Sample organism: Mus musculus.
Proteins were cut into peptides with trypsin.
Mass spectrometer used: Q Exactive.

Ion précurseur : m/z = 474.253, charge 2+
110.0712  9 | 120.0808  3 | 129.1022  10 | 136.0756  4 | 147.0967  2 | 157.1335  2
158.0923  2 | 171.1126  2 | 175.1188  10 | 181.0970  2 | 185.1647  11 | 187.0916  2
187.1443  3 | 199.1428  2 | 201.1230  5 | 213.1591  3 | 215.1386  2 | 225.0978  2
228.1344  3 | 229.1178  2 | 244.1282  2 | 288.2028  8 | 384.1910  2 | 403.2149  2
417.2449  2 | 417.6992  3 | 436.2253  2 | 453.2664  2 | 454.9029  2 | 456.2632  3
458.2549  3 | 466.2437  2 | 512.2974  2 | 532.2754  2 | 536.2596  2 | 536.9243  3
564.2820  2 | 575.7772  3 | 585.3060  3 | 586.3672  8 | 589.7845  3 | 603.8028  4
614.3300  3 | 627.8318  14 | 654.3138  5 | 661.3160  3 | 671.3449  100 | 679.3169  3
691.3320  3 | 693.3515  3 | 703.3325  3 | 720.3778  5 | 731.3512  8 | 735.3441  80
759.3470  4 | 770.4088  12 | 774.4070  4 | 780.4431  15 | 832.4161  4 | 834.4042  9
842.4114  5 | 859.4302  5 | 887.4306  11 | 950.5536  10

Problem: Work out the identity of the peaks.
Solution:
y1-NH3 158.0923
y1 175.1188
a2 185.1647
b2 213.1591
y2 288.2028
y3 417.2449
y4 564.2820
y6-CH4SO 671.3449
y6 735.3441
y7-CH4SO 770.4088
y7 834.4042

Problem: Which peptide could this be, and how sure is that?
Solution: {"LVGNM[Oxidation]EIR": 0.99}

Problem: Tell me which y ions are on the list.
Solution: y1, y2, y3, y4, y6 and y7.